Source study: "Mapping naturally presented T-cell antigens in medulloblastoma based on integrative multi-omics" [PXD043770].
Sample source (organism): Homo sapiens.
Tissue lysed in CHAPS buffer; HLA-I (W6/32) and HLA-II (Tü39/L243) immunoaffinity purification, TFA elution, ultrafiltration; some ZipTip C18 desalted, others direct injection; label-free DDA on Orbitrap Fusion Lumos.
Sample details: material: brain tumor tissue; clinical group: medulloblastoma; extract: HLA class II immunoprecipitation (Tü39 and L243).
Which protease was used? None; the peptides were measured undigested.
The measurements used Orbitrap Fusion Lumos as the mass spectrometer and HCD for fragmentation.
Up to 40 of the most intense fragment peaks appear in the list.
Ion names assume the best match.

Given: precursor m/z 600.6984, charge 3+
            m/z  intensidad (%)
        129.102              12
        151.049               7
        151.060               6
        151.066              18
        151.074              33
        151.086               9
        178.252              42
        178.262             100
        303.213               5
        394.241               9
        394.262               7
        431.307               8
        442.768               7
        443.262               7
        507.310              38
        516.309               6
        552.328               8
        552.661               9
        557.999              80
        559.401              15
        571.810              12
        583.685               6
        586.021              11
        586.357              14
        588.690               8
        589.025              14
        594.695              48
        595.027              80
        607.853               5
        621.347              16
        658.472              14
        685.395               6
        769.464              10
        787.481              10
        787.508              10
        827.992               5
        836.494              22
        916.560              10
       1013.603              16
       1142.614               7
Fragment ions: precursor-NH3+++ at 595.027; y14+++ at 557.999; precursor-H2O+++ at 594.695; y8++ at 507.310; y14++ at 836.494; y8 at 1013.603; b11++ at 621.347; y4 at 559.401; y5 at 658.472; b10++ at 571.810; y1-H2O at 129.102; y6 at 787.508; b7-H2O at 769.464; y7 at 916.560; b7 at 787.481; b7++ at 394.241; y3 at 431.307; y6++ at 394.262; b8++ at 442.768; b10 at 1142.614; b12++ at 685.395; y2 at 303.213; y14-NH3++ at 827.992
Suggested sequence: KVRKSSTPEEVKKRK
Confidence: 99%
Other contenders: none found
PTMs: none; Chemical formula: C77H142N26O23; Precursor error: -0.4 ppm; Protein match: Cofilin-1 (CFL1, P23528); Species: Homo sapiens; Precursor neutral mass: 1799.073 Da; Stretches of unproven order: V2-T7, R14-K15